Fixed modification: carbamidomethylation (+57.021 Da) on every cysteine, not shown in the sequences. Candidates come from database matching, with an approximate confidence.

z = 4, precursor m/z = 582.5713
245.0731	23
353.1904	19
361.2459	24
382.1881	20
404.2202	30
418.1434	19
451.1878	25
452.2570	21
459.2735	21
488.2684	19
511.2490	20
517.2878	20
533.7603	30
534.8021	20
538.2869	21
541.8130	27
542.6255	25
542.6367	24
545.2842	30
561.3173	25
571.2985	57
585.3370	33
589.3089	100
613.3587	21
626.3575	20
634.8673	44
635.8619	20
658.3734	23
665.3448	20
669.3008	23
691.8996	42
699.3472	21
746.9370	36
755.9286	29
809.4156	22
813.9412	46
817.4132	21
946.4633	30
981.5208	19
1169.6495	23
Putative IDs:
- YRPATLDELVSHKDIIDTIK	high
Modified residues: none
Formula: C104H171N27O33
Mass error: +1.2 ppm
Share of listed intensity explained: 48%
Bond coverage: 9 of 19
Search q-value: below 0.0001
Precursor neutral mass: 2326.256 Da
Fragment annotation:
- 361.25: y3
- 541.81: y9(2+)
- 1169.65: y10
- 585.34: y10(2+)
- 634.87: y11(2+)
- 755.93: y13(2+)
- 542.63: y14(3+)
- 488.27: b4
- 589.31: b5
- 817.41: b7
- 946.46: b8
- 626.36: y11-NH3(2+)
- 746.94: y13-H2O(2+)
- 571.30: b5-H2O
- 561.32: a5
- 353.19: int. SHK

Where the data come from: Source species: Adineta vaga. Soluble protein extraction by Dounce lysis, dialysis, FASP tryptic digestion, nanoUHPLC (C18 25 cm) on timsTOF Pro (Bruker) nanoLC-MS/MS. Sample conditions: material: whole animal soluble protein extract. Digested with trypsin. The mass spectrometer was timsTOF Pro.